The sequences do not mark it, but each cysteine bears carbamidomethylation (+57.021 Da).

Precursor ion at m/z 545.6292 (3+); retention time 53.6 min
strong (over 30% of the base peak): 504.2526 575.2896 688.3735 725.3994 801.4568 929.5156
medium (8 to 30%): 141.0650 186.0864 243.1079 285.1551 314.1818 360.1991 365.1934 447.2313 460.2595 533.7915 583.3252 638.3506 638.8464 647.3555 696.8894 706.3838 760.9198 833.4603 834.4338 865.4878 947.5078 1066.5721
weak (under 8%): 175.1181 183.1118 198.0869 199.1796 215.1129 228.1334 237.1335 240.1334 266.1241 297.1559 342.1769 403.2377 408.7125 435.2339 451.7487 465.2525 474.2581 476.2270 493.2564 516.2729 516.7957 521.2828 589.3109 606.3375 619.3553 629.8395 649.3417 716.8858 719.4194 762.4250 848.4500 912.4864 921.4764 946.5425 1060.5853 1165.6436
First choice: GGAGVQVHQLLAGSGGAR - secure, 99%
Elemental formula: C68H115N25O22 | Explained intensity: 75% | Bonds covered: 14 of 17 | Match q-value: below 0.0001 | Taxon: Homo sapiens | Order not fixed by the main ion series: G15-A17
Peak labels: y1 at 175.1181 | y4 at 360.1991 | y5 at 447.2313 | y6 at 504.2526 | y7 at 575.2896 | y8 at 688.3735 | y9 at 801.4568 | y10 at 929.5156 | y11 at 1066.5721 | y11^2 at 533.7915 | y12 at 1165.6436 | y12^2 at 583.3252 | y13^2 at 647.3555 | y14^2 at 696.8894 | y15^2 at 725.3994 | y16^2 at 760.9198 | b3 at 186.0864 | b4 at 243.1079 | b5 at 342.1769 | b10 at 947.5078 | b10^2 at 474.2581 | b11 at 1060.5853 | y5-18^2 at 215.1129 | y10-17 at 912.4864 | y13-17^2 at 638.8464 | y15-17^2 at 716.8858 | b9-18^2 at 408.7125 | a5 at 314.1818 | int VQ at 228.1334 | int VH at 237.1335 | int HQ at 266.1241 | int GVQ at 285.1551 | int QVH at 365.1934

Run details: The biological material was derived from Homo sapiens. HEK293T lysates trypsin-digested; K-ε-GG ubiquitin remnant peptides enriched (PTMScan kit); EASY-nLC 1200 C18 120-min gradient; Orbitrap Fusion Lumos DDA, HCD 30%. The sample: strain: HEK293T; material: cells; genotype: mysterin RING finger mutant (H4014N) overexpression; extract: K-ε-GG ubiquitin remnant peptide enrichment. Peptides were generated by digestion with trypsin. Spectra were recorded on Orbitrap Fusion Lumos using HCD fragmentation.